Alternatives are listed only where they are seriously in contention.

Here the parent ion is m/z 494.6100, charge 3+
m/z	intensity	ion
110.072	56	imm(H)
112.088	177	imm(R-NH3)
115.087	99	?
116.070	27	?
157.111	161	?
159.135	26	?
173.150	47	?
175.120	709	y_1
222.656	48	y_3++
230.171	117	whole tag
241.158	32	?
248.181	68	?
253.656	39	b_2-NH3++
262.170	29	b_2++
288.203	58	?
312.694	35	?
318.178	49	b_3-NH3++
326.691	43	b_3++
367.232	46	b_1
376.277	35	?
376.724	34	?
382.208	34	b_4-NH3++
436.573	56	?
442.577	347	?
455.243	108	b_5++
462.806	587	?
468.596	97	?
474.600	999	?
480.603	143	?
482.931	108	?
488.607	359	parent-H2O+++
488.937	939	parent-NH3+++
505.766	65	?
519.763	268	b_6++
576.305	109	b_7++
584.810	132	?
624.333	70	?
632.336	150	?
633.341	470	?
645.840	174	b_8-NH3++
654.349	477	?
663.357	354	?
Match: (tmt)-HREQEELRR
P(correct): 98%
Not ruled out: none close
Precursor error: +1.4 ppm
Intensity explained: 41%
Bond coverage: 7 of 8
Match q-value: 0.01
Source protein: Paraspeckle component 1 (PSPC1, Q8WXF1)
Location: 366-374
Species: Homo sapiens

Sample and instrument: The sample originates from Homo sapiens. Recorded for this sample: strain: NCI-H1155; material: cells; health: lung cancer cell line; dose: 1 µM; time: 3 h; extract: IMAC phosphopeptide enrichment; tmt channels: DMSO vehicle, foretinib, cabozantinib (duplicates each). The protease used was trypsin. Spectrometer: Q Exactive.